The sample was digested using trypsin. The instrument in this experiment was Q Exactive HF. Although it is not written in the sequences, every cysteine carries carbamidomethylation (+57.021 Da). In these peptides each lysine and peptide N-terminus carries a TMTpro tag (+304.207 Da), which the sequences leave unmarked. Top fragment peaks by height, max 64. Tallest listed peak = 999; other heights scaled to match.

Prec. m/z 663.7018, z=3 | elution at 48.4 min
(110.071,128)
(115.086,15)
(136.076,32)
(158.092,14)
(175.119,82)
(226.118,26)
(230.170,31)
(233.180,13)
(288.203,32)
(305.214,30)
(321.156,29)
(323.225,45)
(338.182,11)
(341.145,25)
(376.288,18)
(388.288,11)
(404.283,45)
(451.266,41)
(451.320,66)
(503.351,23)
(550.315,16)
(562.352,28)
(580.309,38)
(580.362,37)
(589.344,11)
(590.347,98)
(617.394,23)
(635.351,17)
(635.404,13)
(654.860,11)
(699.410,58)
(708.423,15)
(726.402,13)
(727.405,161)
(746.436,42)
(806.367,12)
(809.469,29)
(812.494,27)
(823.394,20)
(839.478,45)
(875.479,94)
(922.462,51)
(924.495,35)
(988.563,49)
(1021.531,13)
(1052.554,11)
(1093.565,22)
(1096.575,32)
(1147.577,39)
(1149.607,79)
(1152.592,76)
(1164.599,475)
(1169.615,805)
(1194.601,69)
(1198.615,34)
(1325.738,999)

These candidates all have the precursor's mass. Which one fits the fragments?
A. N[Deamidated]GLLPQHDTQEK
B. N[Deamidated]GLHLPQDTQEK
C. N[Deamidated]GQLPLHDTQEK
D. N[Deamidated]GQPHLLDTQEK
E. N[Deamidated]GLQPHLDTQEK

B, N[Deamidated]GLHLPQDTQEK. b and y ions matched: 6 for A, 9 for B, 5 for C, 5 for D and 6 for E.

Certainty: 0.95
Ions assigned:
451.320 → y1
580.362 → y2
708.423 → y3
809.469 → y4
924.495 → y5
1052.554 → y6
1149.607 → y7
590.347 → b3
727.405 → b4
562.352 → a3
699.410 → a4
110.071 → H immonium
305.214 → tag ion